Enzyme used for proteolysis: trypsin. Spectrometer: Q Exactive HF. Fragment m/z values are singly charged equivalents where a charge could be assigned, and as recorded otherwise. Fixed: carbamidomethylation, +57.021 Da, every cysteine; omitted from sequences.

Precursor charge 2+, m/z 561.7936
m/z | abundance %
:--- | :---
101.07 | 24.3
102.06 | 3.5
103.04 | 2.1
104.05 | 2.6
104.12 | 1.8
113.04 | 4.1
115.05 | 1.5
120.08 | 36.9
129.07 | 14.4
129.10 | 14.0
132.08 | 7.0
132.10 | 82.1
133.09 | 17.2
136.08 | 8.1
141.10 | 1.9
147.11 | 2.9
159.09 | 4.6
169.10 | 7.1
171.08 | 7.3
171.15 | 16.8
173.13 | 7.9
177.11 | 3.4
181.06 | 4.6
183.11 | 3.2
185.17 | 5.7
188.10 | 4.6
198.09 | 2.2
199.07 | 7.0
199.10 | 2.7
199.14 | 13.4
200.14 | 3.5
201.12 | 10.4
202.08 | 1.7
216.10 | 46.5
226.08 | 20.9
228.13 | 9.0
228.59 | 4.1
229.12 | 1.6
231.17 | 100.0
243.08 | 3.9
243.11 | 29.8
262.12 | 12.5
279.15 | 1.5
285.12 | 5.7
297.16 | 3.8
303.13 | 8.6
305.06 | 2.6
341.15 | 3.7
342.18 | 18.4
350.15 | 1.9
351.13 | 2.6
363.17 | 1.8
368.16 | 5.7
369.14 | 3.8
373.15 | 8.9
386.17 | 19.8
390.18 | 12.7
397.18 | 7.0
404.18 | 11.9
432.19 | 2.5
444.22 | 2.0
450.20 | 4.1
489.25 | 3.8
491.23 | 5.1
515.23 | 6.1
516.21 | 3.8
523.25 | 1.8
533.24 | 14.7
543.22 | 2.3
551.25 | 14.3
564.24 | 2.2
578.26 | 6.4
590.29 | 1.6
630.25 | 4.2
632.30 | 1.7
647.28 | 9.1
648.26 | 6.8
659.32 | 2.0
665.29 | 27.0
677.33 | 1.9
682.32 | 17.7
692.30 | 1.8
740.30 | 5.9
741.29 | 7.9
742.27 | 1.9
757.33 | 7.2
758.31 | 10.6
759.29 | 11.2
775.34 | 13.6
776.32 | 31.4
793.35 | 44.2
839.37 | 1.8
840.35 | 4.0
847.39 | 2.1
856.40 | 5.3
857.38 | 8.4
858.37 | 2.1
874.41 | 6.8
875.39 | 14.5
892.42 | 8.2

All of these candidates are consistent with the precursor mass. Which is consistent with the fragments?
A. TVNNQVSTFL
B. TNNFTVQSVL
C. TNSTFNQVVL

TNSTFNQVVL, labeled C.

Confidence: 99%
Ions assigned: 132.10 is y1, 231.17 is y2, 216.10 is b2, 303.13 is b3, 404.18 is b4, 551.25 is b5, 665.29 is b6, 793.35 is b7, 892.42 is b8, 198.09 is b2-H2O, 199.07 is b2-NH3, 285.12 is b3-H2O, 386.17 is b4-H2O, 533.24 is b5-H2O, 647.28 is b6-H2O, 648.26 is b6-NH3, 775.34 is b7-H2O, 776.32 is b7-NH3, 874.41 is b8-H2O, 875.39 is b8-NH3, 188.10 is a2, 523.25 is a5, 171.15 is int. VV-CO, 199.14 is int. VV, 200.14 is int. QV-CO, 202.08 is int. NS, 228.13 is int. QV, 243.11 is int. NQ, 262.12 is int. FN, 342.18 is int. NQV, 363.17 is int. TFN, 390.18 is int. FNQ, 450.20 is int. NSTF, 489.25 is int. FNQV, 491.23 is int. TFNQ, 101.07 is imm. Q, 120.08 is imm. F